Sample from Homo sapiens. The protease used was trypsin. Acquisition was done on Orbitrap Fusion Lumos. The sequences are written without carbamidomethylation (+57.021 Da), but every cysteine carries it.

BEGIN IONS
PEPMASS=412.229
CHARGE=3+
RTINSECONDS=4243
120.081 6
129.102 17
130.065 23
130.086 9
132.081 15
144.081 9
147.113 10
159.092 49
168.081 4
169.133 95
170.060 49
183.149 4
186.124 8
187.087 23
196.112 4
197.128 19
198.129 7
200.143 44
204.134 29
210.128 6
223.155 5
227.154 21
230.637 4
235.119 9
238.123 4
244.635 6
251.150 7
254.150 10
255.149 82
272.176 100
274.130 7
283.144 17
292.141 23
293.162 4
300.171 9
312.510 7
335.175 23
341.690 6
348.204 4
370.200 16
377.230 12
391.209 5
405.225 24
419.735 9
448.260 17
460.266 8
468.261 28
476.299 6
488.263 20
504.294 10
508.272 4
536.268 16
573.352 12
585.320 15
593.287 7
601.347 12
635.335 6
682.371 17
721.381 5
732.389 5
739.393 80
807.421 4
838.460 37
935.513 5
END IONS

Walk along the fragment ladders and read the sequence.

Neutral mass 1233.665 Da (precursor m/z 412.229, 3+).

y series from the C-terminal end, starting value H2O + H+ (19.018):
y1 147.113: +128.095 = K
y2 204.134: +57.021 = G
y3 335.175: +131.041 = M
y4 448.260: +113.085 = L/I
y5 585.320: +137.060 = H
y6 682.371: +97.051 = P
y7 739.393: +57.022 = G
y8 838.460: +99.067 = V
y9 935.513: +97.053 = P
Difference between MH+ and the last y ion: 299.16 = a mass that would fit L/I + W

Putting the steps together: <299.16>PVGPHLMGK. This is not a full sequence. L = Leu or Ile.

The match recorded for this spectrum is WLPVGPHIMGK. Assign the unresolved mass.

WL weighs 299.163, for the gap of 299.16.
Whole peptide: calculated 1233.669 Da, measured 1233.665.

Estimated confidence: 99%
Assigned peaks: 129.102: y(1)-H2O | 130.086: y(1)-NH3 | 147.113: y(1) | 159.092: imm W | 186.124: y(2)-H2O | 204.134: y(2) | 254.150: int(PVG) | 272.176: a(2) | 292.141: int(GPH) | 293.162: y(5) 2+ | 300.171: b(2) | 312.510: y(9) 3+ | 335.175: y(3) | 341.690: y(6) 2+ | 348.204: int(PHI) | 370.200: y(7) 2+ | 391.209: int(VGPH) | 405.225: int(GPHI) | 419.735: y(8) 2+ | 448.260: y(4) | 468.261: y(9) 2+ | 488.263: int(PVGPH) | 536.268: int(PHIMG) | 585.320: y(5) | 601.347: int(PVGPHI) | 682.371: y(6) | 739.393: y(7) | 838.460: y(8) | 935.513: y(9)